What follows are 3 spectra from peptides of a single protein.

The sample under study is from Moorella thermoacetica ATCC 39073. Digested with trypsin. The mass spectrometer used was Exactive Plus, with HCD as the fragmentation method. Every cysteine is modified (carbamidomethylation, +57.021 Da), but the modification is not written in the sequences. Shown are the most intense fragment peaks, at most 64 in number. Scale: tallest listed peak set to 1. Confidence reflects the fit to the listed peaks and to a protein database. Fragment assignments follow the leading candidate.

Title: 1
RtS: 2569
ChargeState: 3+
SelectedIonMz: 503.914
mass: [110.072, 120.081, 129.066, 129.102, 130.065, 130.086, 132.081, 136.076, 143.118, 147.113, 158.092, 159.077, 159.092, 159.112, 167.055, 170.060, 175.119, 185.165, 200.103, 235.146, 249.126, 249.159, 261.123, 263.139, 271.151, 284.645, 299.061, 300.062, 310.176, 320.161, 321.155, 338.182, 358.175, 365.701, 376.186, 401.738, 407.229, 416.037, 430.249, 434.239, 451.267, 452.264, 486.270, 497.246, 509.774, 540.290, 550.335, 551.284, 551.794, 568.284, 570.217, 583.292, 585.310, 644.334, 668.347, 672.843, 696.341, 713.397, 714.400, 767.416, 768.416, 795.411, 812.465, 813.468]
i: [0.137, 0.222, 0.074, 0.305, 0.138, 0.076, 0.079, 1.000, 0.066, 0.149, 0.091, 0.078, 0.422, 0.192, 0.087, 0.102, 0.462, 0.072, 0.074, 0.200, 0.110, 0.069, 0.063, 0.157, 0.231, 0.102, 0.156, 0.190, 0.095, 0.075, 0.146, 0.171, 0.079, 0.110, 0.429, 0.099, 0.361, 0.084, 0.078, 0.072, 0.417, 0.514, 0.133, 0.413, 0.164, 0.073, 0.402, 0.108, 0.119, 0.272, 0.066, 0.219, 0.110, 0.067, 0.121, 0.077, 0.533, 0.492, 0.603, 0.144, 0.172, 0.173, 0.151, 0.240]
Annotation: 175.119 y1 | 401.738 y6²⁺ | 452.264 y7²⁺ | 509.774 y8²⁺ | 583.292 y9²⁺ | 159.077 b2 | 158.092 y1-NH3 | 120.081 immonium F | 159.092 immonium W
Assignment: TGWM(ox)DTPVQFRR
Conf.: 99%
Also possible: n/a
Likely co-fragmented peptide: RNPEAQVYVLYR/3 at m/z 503.27, with 271.151 b2 | 338.182 y2 | 451.267 y3 | 497.246 b4 | 550.335 y4 | 568.284 b5 | 696.341 b6 | 713.397 y5 | 795.411 b7 | 812.465 y6

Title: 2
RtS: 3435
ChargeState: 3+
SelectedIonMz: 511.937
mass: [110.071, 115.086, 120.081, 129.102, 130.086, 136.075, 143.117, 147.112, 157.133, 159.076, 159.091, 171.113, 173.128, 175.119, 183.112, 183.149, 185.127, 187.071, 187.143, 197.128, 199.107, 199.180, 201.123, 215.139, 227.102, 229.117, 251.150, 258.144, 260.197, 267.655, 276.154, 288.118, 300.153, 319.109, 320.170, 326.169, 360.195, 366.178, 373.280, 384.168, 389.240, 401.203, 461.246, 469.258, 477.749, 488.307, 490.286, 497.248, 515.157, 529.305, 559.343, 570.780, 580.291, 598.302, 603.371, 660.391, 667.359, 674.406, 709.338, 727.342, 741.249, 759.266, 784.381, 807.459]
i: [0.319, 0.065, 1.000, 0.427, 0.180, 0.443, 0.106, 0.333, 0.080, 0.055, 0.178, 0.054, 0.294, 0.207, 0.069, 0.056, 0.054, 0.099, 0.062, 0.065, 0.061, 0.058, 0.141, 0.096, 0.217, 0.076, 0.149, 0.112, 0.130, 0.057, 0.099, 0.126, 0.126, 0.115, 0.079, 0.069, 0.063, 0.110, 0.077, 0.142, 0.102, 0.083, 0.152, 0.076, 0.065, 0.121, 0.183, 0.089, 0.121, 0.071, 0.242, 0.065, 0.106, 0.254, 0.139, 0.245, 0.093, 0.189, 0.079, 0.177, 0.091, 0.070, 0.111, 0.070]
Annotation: 147.112 y1 | 260.197 y2 | 373.280 y3 | 187.143 y3²⁺ | 488.307 y4 | 559.343 y5 | 660.391 y6 | 807.459 y7 | 384.168 b3 | 497.248 b4 | 598.302 b5 | 727.342 b6 | 129.102 y1-H2O | 130.086 y1-NH3 | 183.112 b2-CH4SO | 320.170 b3-CH4SO | 580.291 b5-H2O | 709.338 b6-H2O | 469.258 a4 | 288.118 internal TAD | 300.153 internal ADL | 401.203 internal TADL | 110.071 immonium H | 120.081 immonium F
Assignment: M(ox)VHITEFTADLIK
Conf.: 99%
Also possible: n/a

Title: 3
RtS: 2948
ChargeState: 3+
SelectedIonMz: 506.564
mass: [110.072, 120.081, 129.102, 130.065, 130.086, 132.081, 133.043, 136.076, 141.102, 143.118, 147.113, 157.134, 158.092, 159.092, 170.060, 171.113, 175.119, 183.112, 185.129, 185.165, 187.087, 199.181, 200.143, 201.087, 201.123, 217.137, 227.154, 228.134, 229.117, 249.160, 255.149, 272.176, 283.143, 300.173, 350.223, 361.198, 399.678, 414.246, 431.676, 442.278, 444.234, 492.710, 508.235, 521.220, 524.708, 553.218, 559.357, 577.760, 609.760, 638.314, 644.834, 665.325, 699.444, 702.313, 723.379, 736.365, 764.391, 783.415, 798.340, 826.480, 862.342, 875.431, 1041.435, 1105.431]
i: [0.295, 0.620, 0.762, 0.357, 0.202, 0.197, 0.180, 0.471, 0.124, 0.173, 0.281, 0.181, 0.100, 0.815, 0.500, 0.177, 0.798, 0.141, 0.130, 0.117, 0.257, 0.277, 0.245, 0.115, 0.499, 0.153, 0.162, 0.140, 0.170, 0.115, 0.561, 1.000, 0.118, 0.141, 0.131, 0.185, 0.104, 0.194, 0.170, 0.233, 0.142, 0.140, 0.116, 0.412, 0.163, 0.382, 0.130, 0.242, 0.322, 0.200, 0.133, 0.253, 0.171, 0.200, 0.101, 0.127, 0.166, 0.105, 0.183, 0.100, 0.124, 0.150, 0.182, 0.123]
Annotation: 175.119 y1 | 361.198 y2 | 508.235 y3 | 702.313 y5 | 862.342 y6 | 431.676 y6²⁺ | 524.708 y8²⁺ | 1105.431 y9 | 553.218 y9²⁺ | 609.760 y10²⁺ | 300.173 b2 | 158.092 y1-NH3 | 444.234 y3-CH4SO | 638.314 y5-CH4SO | 399.678 y6-CH4SO²⁺ | 492.710 y8-CH4SO²⁺ | 1041.435 y9-CH4SO | 521.220 y9-CH4SO²⁺ | 577.760 y10-CH4SO²⁺ | 272.176 a2 | 228.134 internal LGG | 110.072 immonium H | 133.043 immonium C(cam) | 159.092 immonium W
Assignment: WILGGECGHM(ox)WR
Conf.: 99%
Also possible: n/a

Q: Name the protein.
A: Putative sulfite reductase-associated electron transfer protein DsrK (Moth_1606, Q2RI27).

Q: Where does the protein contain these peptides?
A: TGWMDTPVQFRR (20-31), WILGGECGHMWR (320-331), MVHITEFTADLIK (367-379).

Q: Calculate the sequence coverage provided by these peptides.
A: Coverage 7% (37/541 residues).